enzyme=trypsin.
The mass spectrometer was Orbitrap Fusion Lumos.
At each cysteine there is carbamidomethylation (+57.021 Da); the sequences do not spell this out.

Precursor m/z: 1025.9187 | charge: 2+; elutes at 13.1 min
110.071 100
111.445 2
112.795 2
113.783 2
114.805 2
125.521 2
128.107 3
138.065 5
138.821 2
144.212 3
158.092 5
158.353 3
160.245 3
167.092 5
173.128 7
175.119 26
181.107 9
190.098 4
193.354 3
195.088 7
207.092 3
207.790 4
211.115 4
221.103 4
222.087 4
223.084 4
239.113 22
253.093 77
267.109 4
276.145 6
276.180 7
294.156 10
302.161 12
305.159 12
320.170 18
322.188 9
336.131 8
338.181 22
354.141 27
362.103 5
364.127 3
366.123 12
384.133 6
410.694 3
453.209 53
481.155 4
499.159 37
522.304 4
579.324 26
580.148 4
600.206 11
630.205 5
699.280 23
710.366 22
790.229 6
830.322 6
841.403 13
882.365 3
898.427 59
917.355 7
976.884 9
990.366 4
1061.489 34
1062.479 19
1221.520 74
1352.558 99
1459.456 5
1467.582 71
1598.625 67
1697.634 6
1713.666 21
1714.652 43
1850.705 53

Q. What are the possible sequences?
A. {"VTHDMDMCYGMMGSLFR": 0.99}

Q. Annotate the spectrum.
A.
110.071 → imm. H
158.092 → y1-NH3+
173.128 → a2+
175.119 → y1+
221.103 → internal-TH-H2O
239.113 → internal-TH
253.093 → internal-HD
305.159 → y2-NH3+
320.170 → b3-H2O+
322.188 → y2+
336.131 → internal-THD-H2O
338.181 → b3+
354.141 → internal-THD
362.103 → internal-DMD
384.133 → internal-HDM
453.209 → b4+
499.159 → internal-HDMD
522.304 → y4+
579.324 → y5+
699.280 → b6+
710.366 → y6+
830.322 → b7+
841.403 → y7+
898.427 → y8+
917.355 → y15-NH3++
1061.489 → y9+
1221.520 → y10+
1352.558 → y11+
1467.582 → y12+
1598.625 → y13+
1713.666 → y14+
1850.705 → y15+

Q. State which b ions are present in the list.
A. b3, b4, b6 and b7.